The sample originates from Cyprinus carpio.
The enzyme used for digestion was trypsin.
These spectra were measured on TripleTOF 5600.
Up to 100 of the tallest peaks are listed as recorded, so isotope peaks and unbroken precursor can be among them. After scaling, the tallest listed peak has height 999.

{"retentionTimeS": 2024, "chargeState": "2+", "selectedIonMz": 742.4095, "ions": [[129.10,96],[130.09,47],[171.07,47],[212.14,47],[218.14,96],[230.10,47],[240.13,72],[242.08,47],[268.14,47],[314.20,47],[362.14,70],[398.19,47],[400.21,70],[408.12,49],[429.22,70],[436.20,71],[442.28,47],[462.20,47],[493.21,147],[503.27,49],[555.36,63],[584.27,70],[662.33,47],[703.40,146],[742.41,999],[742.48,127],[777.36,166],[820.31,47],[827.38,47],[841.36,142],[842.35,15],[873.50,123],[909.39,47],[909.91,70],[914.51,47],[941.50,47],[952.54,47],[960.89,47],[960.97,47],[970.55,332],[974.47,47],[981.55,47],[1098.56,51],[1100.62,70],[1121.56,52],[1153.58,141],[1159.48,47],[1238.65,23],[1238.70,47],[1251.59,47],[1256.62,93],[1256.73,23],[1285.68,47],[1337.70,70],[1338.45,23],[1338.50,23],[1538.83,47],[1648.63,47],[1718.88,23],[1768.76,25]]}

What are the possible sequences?
VKGDNPGISIGDIAK
Certainty: 99%
Competing matches: nothing close

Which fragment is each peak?
742.41 [p++] | 970.55 [y10+] | 703.40 [y7+] | 1153.58 [b12+] | 873.50 [y9+] | 129.10 [y1-H2O+] | 1256.62 [y13+] | 400.21 [b4+] | 1337.70 [b14+] | 503.27 [y5+] | 130.09 [y1-NH3+] | 952.54 [y10-H2O+] | 981.55 [b10+] | 1238.65 [y13-H2O+]

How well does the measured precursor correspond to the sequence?
The calculated m/z comes out at 742.4094, for an error of +0.2 ppm.